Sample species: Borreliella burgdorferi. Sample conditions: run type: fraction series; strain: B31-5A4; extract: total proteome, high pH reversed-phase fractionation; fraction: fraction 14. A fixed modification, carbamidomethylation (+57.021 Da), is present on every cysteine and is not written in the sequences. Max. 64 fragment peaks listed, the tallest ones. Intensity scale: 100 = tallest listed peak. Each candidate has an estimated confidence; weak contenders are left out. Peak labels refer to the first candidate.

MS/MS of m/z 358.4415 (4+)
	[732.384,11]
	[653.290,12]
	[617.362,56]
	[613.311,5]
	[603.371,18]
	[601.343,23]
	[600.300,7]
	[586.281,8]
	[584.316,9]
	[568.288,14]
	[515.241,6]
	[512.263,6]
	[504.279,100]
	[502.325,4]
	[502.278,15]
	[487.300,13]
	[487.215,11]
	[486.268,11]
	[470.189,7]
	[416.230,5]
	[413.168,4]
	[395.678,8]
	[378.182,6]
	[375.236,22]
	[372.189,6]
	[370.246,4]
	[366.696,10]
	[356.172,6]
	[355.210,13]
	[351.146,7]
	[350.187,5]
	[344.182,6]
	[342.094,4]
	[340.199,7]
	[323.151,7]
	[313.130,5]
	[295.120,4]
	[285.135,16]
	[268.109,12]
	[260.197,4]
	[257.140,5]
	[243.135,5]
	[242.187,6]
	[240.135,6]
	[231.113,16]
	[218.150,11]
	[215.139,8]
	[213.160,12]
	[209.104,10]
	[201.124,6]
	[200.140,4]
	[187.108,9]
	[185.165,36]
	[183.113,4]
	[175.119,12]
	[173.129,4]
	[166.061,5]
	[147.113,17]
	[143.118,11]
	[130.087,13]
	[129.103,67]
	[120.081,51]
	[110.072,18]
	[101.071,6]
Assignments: -
Call: none found